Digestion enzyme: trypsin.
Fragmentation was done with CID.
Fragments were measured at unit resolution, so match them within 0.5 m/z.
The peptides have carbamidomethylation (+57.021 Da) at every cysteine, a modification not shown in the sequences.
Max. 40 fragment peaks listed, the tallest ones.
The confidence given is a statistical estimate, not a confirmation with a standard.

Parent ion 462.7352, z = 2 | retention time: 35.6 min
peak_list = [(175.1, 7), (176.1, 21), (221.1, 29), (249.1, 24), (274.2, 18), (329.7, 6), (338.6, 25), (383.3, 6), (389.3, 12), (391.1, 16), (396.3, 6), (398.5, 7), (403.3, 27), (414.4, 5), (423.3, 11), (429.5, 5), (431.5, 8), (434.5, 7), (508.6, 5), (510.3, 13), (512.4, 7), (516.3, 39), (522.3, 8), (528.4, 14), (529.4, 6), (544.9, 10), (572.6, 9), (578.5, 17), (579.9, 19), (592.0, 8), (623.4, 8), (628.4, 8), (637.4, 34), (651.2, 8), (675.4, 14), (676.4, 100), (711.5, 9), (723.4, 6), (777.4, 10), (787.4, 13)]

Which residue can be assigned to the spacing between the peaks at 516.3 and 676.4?
Peak-to-peak difference 160.1; matches cysteine (C) with carbamidomethylation, residue mass 160.0.

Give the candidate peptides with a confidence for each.
* FTCIEVR | confident

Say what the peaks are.
ion	m/z
y5	676.4
y4	516.3
a2	221.1
y3	403.3
b2	249.1
y2	274.2
b3-H2O	391.1
y6^2+	389.3
y6	777.4
b4	522.3
a5	623.4
b5	651.2
y1	175.1
y5-H2O^2+	329.7

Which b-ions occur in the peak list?
b2, b4 and b5.

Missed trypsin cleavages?
Zero missed sites.

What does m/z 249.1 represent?
m/z 249.1 = b2; the first 2 residues (FT), charge 1+.